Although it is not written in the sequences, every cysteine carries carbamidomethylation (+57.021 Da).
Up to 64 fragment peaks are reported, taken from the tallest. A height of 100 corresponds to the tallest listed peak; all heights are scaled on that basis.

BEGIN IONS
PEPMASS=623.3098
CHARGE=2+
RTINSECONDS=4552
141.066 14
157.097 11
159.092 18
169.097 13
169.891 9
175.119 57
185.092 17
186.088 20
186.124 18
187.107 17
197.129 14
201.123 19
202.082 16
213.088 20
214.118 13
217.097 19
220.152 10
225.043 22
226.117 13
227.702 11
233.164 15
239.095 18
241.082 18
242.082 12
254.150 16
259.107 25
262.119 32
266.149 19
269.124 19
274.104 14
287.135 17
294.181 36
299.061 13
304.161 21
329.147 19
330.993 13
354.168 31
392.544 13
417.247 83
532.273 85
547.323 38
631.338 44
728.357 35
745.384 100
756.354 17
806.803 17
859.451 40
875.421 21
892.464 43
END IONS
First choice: (-17.03)-QELFNVDIER
ID confidence: secure, 99%
PTMs: cyclisation to pyroglutamate on the N-terminus
Explained intensity: 50%
Protein: Isoleucine--tRNA ligase, cytoplasmic (MMYC01_202023, A0A175WCW8)
Location: 808-817
Precursor neutral mass: 1244.605 Da
Labelled peaks: 175.119 (y1); 186.124 (internal-NV-CO); 213.088 (a2); 214.118 (internal-NV); 241.082 (b2); 262.119 (internal-FN); 287.135 (y2-NH3); 304.161 (y2); 329.147 (internal-NVD); 354.168 (b3); 417.247 (y3); 532.273 (y4); 631.338 (y5); 728.357 (y6-NH3); 745.384 (y6); 875.421 (y7-NH3)

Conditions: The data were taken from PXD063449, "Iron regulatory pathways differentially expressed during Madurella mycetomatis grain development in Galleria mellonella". Sampled organism(s): Madurella mycetomatis. Experimental condition: strain: MM55; material: mycelia; treatment: iron limitation; time: 7 days; medium: iron-deplete yeast nitrogen base with glucose and glutamine, pH 6.5; extract: SDS lysate, FASP tryptic digest. Enzymatic digestion was performed using trypsin. Spectra were acquired by HCD fragmentation; the instrument was Q Exactive.